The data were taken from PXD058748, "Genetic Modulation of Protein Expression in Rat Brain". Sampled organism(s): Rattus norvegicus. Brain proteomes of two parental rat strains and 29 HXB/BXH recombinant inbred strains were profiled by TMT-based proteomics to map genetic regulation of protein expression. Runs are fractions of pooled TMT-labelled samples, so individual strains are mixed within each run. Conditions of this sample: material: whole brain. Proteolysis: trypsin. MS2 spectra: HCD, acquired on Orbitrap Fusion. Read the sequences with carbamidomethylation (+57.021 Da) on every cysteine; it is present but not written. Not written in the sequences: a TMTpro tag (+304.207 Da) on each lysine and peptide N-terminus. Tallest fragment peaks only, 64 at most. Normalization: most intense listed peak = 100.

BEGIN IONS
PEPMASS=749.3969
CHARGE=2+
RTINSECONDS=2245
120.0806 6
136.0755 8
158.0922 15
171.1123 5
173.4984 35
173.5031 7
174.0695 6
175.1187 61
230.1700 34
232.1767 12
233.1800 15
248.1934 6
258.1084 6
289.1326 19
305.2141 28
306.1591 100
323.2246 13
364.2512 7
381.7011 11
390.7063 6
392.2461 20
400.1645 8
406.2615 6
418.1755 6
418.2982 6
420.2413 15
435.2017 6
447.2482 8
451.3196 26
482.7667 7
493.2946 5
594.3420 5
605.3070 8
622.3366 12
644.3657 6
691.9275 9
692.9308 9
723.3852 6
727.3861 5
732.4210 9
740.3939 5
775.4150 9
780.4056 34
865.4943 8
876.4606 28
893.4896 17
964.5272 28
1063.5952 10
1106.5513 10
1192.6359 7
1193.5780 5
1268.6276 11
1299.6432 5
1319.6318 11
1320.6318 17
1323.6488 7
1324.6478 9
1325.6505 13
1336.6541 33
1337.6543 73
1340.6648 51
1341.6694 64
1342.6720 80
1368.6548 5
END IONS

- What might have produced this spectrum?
  STETGLAVEMR - highly likely / STETGIAVEMR - less likely

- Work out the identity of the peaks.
  * 158.0922 = y1-NH3
* 175.1187 = y1
* 289.1326 = y2-NH3
* 305.2141 = whole tag
* 306.1591 = y2
* 364.2512 = a1
* 392.2461 = b1
* 418.1755 = y3-NH3
* 435.2017 = y3
* 493.2946 = b2
* 594.3420 = a3
* 605.3070 = y5
* 622.3366 = b3
* 723.3852 = b4
* 740.3939 = prec-H2O^2
* 775.4150 = y7
* 780.4056 = b5
* 865.4943 = a6
* 876.4606 = y8
* 893.4896 = b6
* 964.5272 = b7
* 1063.5952 = b8
* 1106.5513 = y10
* 1192.6359 = b9

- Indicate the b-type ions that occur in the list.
  b1, b2, b3, b4, b5, b6, b7, b8 and b9.

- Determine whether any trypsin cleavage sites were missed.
  Missed cleavages: none.